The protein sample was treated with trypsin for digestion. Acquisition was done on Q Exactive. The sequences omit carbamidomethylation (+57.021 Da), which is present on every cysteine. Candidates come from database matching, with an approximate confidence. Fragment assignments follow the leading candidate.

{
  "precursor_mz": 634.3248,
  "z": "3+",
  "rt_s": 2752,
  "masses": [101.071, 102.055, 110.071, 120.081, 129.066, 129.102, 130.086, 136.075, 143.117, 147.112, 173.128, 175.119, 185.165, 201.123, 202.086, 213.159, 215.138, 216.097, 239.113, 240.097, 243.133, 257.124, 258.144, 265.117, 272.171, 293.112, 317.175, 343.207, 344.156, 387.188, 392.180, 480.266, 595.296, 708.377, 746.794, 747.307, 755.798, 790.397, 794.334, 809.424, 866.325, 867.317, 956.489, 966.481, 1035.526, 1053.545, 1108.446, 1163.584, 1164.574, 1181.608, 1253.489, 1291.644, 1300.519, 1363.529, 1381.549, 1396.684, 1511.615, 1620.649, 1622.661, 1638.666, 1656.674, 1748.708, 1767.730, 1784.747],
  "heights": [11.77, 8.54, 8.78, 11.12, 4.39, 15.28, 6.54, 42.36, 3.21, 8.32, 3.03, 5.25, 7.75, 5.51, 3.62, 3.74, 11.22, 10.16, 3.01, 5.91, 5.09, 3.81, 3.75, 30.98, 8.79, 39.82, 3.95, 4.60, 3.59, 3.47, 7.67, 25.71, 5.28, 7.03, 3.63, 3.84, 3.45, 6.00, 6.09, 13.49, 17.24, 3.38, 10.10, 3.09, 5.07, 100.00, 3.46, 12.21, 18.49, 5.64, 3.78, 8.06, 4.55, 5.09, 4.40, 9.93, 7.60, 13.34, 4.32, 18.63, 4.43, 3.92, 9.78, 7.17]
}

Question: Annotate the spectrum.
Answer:
* 175.119 = y1 +R
* 272.171 = y2 +P
* 343.207 = y3 +A
* 480.266 = y4 +H
* 595.296 = y5 +D
* 708.377 = y6 +L
* 809.424 = y7 +T
* 956.489 = y8 +F
* 1053.545 = y9 +P
* 1181.608 = y10 +Q
* 1396.684 = y12 +SQ
* 293.112 = b2 +YE
* 392.180 = b3 +V
* 1035.526 = y9-H2O
* 1163.584 = y10-H2O
* 1164.574 = y10-NH3
* 1291.644 = y11-H2O
* 265.117 = a2
* 173.128 = internal LS-CO
* 185.165 = internal VL-CO
* 201.123 = internal LS
* 213.159 = internal VL
* 215.138 = internal TL
* 216.097 = internal SQ
* 257.124 = internal QQ
* 344.156 = internal SQQ
* 101.071 = imm Q
* 102.055 = imm E
* 110.071 = imm H
* 120.081 = imm F
* 136.075 = imm Y

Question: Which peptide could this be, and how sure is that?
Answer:
- YEVLSQQPFTLDHAPR, near certain

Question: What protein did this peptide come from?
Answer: Titin (Ttn, A2ASS6), residues 34149 to 34164.